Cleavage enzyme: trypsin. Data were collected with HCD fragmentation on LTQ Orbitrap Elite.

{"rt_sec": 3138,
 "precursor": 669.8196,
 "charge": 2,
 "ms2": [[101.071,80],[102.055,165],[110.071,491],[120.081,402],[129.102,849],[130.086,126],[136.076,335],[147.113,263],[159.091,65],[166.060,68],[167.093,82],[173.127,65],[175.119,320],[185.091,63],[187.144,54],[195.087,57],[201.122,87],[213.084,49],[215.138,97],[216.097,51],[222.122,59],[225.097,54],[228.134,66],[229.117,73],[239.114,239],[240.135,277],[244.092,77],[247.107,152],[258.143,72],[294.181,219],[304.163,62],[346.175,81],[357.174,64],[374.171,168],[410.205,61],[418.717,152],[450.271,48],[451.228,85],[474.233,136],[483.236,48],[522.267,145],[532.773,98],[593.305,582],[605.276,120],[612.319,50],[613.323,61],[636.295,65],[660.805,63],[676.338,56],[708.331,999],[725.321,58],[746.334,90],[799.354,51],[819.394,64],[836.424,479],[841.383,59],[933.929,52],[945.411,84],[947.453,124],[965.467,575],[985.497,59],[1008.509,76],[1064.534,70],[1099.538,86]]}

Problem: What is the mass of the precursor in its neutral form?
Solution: M = (m/z − 1.00728) × 2 = 1337.625 Da.

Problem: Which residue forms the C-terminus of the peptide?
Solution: Arginine (R)

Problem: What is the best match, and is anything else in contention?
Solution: [-17.0265]-QYVEKDAAFER (confident)

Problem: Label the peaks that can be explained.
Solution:
- 175.119: y1
- 304.163: y2
- 451.228: y3
- 522.267: y4
- 593.305: y5
- 708.331: y6
- 836.424: y7
- 418.717: y7²⁺
- 965.467: y8
- 483.236: y8²⁺
- 1064.534: y9
- 532.773: y9²⁺
- 374.171: b3
- 746.334: b6
- 819.394: y7-NH3
- 410.205: y7-NH3²⁺
- 947.453: y8-H2O
- 474.233: y8-H2O²⁺
- 799.354: b7-H2O
- 247.107: a2
- 346.175: a3
- 201.122: int. VE-CO
- 229.117: int. VE
- 240.135: int. EK-H2O
- 258.143: int. EK
- 101.071: immonium Q
- 102.055: immonium E
- 120.081: immonium F
- 136.076: immonium Y

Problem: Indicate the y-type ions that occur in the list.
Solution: y1, y2, y3, y4, y5, y6, y7, y8 and y9.

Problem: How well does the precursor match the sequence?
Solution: The calculated value is m/z 669.8199, and the resulting error is -0.4 ppm.

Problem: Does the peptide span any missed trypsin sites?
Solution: 1 in total, after K5.

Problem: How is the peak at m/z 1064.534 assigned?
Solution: m/z 1064.534 represents y9, namely the last 9 residues (VEKDAAFER), charge 1+.